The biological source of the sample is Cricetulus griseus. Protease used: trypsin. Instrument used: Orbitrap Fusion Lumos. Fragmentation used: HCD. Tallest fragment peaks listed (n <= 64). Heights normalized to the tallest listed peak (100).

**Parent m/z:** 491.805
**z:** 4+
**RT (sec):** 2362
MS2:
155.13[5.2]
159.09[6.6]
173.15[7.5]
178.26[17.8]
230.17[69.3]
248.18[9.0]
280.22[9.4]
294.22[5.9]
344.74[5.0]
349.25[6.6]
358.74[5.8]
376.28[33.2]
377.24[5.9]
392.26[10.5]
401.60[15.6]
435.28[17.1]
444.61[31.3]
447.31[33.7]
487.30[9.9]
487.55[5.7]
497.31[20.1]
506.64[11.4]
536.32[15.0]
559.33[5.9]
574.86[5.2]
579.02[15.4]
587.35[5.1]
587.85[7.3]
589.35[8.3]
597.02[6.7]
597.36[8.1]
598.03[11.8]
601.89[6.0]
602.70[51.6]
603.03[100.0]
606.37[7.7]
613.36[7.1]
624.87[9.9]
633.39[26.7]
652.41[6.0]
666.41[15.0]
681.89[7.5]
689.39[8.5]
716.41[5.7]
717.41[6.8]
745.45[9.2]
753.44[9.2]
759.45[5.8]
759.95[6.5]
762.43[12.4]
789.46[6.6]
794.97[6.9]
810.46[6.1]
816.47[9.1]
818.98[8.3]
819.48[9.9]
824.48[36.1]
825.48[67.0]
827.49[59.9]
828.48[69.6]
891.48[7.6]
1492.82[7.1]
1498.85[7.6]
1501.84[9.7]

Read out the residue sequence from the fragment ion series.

The precursor m/z of 491.805 at charge 4+ translates to a neutral mass of 1963.191 Da.

Here is the y series, read from the C-terminus and starting from water plus a proton (19.018):
y1 376.28: +357.26 = K(+229.16)
y2 447.31: +71.03 = A
y3 633.39: +186.08 = W
y4 762.43: +129.04 = E
y5 891.48: +129.05 = E
From the end of the y ladder to the whole peptide (MH+): 1072.72 = an unassigned stretch

Together the steps give [1072.72 Da]EEWAK[TMT6plex], with each open stretch written as its mass.

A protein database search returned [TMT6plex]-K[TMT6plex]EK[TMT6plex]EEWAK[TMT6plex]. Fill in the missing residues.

The gap of 1072.72 is [TMT6plex]-K[TMT6plex]EK[TMT6plex], calculated 1072.721.
Its calculated mass is 1963.191 Da, and the precursor gives 1963.191.

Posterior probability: 99%
Fragment annotation: 230.17 tag ion; 447.31 y2; 376.28 y1; 444.61 b5+++; 633.39 y3; 401.60 b4+++; 666.41 b5++; 762.43 y4; 506.64 b6+++; 487.30 precursor-H2O++++; 624.87 y6++; 689.39 y7++; 891.48 y5; 794.97 b7++; 159.09 immonium W; 759.95 b6++ 13C; 601.89 b4++; 294.22 b1++; 759.45 b6++; 358.74 b2++; 487.55 precursor-NH3++++